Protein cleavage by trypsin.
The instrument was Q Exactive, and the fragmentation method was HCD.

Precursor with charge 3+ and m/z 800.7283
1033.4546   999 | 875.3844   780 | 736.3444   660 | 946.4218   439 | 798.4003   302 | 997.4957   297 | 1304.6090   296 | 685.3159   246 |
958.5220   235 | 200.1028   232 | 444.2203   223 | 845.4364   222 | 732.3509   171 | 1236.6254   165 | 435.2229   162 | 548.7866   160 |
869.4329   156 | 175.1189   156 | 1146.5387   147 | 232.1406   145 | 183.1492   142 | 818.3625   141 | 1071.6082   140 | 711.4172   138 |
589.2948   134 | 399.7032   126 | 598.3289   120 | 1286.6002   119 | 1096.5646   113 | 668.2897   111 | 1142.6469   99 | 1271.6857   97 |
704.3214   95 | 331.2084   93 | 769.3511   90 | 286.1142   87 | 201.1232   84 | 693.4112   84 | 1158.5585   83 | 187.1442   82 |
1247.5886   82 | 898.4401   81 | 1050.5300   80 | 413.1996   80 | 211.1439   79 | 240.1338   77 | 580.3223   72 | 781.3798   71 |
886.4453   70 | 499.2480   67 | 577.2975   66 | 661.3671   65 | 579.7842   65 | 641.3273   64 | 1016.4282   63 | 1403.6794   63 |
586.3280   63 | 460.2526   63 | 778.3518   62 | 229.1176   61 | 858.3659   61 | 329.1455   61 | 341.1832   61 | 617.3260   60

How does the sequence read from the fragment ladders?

Precursor m/z 800.7283 at 3+ works out to 2399.163 Da neutral mass.

Stepping through the y ions from the C-terminus, beginning from water plus a proton (19.018):
y1 175.1189: +156.1011 = R
y2 232.1406: +57.0217 = G
y3 331.2084: +99.0678 = V
y4 460.2526: +129.0442 = E
y5 589.2948: +129.0422 = E
y6 704.3214: +115.0266 = D
y7 818.3625: +114.0411 = N
y8 875.3844: +57.0219 = G
y9 946.4218: +71.0374 = A
y10 1033.4546: +87.0328 = S
y11 1146.5387: +113.0841 = L/I
y12 1247.5886: +101.0499 = T
y13 1304.6090: +57.0204 = G
y14 1403.6794: +99.0704 = V
What is left from the last y ion to MH+: 996.49 = an unassigned stretch

From a start of one proton (1.007), the b ions read from the N-terminal end:
b2 211.1439: +210.1366 = possibly L/I + P (order not shown)
b4 413.1996: +202.0557 = possibly D + S (order not shown)
b? 685.3159: +272.1163 = an unassigned stretch
b? 798.4003: +113.0844 = L/I
b? 869.4329: +71.0326 = A
b? 997.4957: +128.0628 = Q
b? 1096.5646: +99.0689 = V

So far the sequence reads [210.1366 Da][202.0557 Da][272.1163 Da]LAQVGTLSAGNDEEVGR, with masses in place of the unread parts. I and L are not distinguished.

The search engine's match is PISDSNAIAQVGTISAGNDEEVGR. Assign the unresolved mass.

210.1366: PI, 210.137 by calculation
202.0557: SD, 202.059 by calculation
272.1163: SNA, 272.112 by calculation
Calculated mass 2399.156 Da; observed 2399.163 Da.

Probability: 99%
Assigned peaks: y1 = 175.1189, y2 = 232.1406, y3 = 331.2084, y4 = 460.2526, y5 = 589.2948, y6 = 704.3214, y7 = 818.3625, y8 = 875.3844, y9 = 946.4218, y10 = 1033.4546, y11 = 1146.5387, y12 = 1247.5886, y13 = 1304.6090, y14 = 1403.6794, b2 = 211.1439, b4 = 413.1996, b7 = 685.3159, b8 = 798.4003, b9 = 869.4329, b10 = 997.4957, b11 = 1096.5646, y8-NH3 = 858.3659, y10-NH3 = 1016.4282, y13-H2O = 1286.6002, b7-NH3 = 668.2897, b8-NH3 = 781.3798, b13-H2O = 1236.6254, a2 = 183.1492, AQ internal = 200.1028, IS internal = 201.1232, EV internal = 229.1176